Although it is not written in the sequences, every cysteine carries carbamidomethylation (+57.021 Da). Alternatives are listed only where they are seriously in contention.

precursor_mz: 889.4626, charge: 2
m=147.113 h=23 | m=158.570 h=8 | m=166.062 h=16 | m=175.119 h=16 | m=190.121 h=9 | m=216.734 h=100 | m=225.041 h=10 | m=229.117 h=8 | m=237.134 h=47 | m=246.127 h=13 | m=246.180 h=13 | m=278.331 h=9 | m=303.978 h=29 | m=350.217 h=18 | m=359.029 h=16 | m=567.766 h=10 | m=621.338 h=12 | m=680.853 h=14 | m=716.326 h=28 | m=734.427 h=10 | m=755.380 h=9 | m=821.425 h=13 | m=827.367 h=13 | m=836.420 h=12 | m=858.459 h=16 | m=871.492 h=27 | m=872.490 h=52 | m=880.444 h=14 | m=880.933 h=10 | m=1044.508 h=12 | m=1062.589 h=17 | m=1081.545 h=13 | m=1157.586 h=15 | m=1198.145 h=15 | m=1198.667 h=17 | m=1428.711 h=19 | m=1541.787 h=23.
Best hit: unknown

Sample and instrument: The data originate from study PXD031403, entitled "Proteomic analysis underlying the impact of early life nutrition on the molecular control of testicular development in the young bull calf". Species of origin: Bos taurus. The sample: material: testes parenchyma. The enzyme used for digestion was trypsin. Tandem mass spectra were obtained on Q Exactive by means of HCD fragmentation.